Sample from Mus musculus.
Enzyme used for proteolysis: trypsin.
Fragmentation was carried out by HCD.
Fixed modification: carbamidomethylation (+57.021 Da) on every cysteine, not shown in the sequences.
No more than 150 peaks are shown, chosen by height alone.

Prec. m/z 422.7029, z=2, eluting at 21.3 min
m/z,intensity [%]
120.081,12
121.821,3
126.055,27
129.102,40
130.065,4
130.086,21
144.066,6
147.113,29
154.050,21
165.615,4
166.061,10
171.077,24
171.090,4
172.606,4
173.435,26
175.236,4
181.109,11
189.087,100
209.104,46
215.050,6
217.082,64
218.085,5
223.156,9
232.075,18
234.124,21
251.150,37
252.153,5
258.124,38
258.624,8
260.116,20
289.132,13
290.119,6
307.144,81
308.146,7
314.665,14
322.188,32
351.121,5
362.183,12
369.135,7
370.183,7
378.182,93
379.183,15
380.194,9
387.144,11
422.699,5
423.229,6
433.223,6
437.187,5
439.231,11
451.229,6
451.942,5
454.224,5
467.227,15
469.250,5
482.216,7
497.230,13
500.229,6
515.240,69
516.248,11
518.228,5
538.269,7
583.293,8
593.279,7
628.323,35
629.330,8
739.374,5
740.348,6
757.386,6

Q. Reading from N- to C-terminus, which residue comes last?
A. The residue is lysine (K).

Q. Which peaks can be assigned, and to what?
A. 147.11 -> y1 +K, 307.14 -> y2 +C, 378.18 -> y3 +A, 515.24 -> y4 +H, 258.12 -> y4(2+), 628.32 -> y5 +L, 314.67 -> y5(2+), 217.08 -> b2 +SE, 467.23 -> b4 +LH, 129.10 -> y1-H2O, 130.09 -> y1-NH3, 289.13 -> y2-H2O, 290.12 -> y2-NH3, 497.23 -> y4-H2O, 740.35 -> y6-NH3, 370.18 -> y6-H2O(2+), 189.09 -> a2, 439.23 -> a4, 181.11 -> int(HA-CO), 209.10 -> int(HA), 223.16 -> int(LH-CO), 232.08 -> int(AC), 251.15 -> int(LH), 322.19 -> int(LHA), 362.18 -> int(ELH-H2O), 369.14 -> int(HAC), 380.19 -> int(ELH), 451.23 -> int(ELHA), 482.22 -> int(LHAC), 218.09 -> b2 M+1, 252.15 -> int(LH) M+1, 258.62 -> y4(2+) M+1, 308.15 -> y2 M+1, 379.18 -> y3 M+1, 516.25 -> y4 M+1, 629.33 -> y5 M+1

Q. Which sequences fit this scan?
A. SELHACK - 0.99

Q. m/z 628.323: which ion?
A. The peak at m/z 628.323 is assigned to y5, which represents the last 5 residues (LHACK), charge 1+.

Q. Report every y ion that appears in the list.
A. y1, y2, y3, y4 and y5.